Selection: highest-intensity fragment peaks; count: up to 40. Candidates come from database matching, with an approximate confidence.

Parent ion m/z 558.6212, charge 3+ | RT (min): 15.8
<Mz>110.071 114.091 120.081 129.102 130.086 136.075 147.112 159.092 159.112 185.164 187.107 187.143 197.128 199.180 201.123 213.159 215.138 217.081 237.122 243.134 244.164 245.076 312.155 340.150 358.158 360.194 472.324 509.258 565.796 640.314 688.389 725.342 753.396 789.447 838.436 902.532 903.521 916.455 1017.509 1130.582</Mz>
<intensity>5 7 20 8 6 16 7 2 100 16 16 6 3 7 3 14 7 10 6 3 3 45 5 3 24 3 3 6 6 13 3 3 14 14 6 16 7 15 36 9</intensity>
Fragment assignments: y1 = 147.112, y5 = 640.314, y6 = 753.396, y7 = 916.455, y8 = 1017.509, y8²⁺ = 509.258, y9 = 1130.582, y9²⁺ = 565.796, b2 = 187.107, y1-H2O = 129.102, y1-NH3 = 130.086, y2-NH3 = 201.123, a2 = 159.112, internal LT-CO = 187.143, internal LT-H2O = 197.128, internal LT = 215.138, internal DE-CO = 217.081, internal EL = 243.134, internal DE = 245.076, internal DEL-H2O = 340.150, internal DEL = 358.158, immonium H = 110.071, immonium Y = 136.075
Assignment: SVDELLTYINNH[Carbamidomethyl]AK, probability 70%

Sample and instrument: Organisms in this study: Dictyostelium discoideum and Salmonella enterica subsp. enterica serovar Typhimurium str. 14028S. Conditions of this sample: fraction: gel slice 7. Proteolysis: trypsin. Instrument: Q Exactive; fragmentation: HCD.